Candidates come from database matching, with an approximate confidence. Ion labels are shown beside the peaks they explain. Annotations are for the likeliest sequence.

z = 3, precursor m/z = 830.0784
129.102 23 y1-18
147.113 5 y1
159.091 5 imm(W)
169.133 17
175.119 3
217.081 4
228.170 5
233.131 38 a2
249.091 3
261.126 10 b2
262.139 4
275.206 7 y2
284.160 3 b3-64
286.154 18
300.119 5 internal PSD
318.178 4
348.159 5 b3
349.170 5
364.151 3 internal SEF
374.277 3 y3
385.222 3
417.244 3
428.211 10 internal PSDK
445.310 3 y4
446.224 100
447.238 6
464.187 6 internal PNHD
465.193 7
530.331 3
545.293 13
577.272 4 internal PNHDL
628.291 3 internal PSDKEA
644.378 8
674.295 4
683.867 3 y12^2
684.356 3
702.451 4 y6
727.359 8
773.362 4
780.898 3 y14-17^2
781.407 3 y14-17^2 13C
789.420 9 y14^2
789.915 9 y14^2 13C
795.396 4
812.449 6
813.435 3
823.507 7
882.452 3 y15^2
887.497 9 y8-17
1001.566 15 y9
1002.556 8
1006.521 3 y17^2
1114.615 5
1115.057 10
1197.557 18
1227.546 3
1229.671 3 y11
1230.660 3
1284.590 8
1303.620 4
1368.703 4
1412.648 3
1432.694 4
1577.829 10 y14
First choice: M(+15.99)ISEFTWPNHDLPSDKEAVKK [0.99]
Molecular formula: C111H170N28O35S
Precursor mass error: +1.2 ppm
Intensity explained: 40%
Bond coverage: 13 of 20
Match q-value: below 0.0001
From protein: Unconventional myosin-Id (Myo1d, Q5SYD0)
Protein's organism: Mus musculus
Likely co-fragmented peptide: VKDTDDVPM(+15.99)ILVGNK [z=2] - b2 228.170, y3 318.178, y4 417.244, y5 530.331, b6 674.295, b7 773.362, y13 1432.694

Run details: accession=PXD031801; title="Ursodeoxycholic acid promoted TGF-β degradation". The sample material stems from Mus musculus. Peptides were generated by digestion with trypsin. Data were collected with HCD fragmentation on Orbitrap Fusion Lumos.